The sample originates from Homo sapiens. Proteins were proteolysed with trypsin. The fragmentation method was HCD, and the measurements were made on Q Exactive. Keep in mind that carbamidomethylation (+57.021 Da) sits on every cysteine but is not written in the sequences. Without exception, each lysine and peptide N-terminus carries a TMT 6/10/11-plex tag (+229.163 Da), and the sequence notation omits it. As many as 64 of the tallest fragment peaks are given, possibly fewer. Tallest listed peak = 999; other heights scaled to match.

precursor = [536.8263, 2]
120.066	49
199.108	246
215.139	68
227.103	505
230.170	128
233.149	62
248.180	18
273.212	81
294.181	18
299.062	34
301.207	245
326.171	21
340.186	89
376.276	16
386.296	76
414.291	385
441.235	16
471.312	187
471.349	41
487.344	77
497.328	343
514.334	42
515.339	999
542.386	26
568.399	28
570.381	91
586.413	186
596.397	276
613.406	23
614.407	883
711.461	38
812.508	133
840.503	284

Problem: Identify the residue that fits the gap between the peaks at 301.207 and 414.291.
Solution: Observed 113.084, residue mass 113.084, matched to leucine or isoleucine (L/I).

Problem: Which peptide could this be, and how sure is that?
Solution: ALTVPELT
Assignment confidence: 99%

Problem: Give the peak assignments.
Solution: 120.066 y(1), 199.108 PE-CO internal, 215.139 y(2)-H2O, 227.103 PE internal, 230.170 whole tag, 233.149 y(2), 273.212 a(1), 301.207 b(1), 326.171 VPE internal, 340.186 PEL internal, 386.296 a(2), 414.291 b(2), 441.235 y(4)-H2O, 487.344 a(3), 497.328 b(3)-H2O, 515.339 b(3), 586.413 a(4), 596.397 b(4)-H2O, 614.407 b(4), 711.461 b(5), 812.508 a(6), 840.503 b(6)

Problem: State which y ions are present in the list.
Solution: y1 and y2.

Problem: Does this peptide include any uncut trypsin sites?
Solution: No.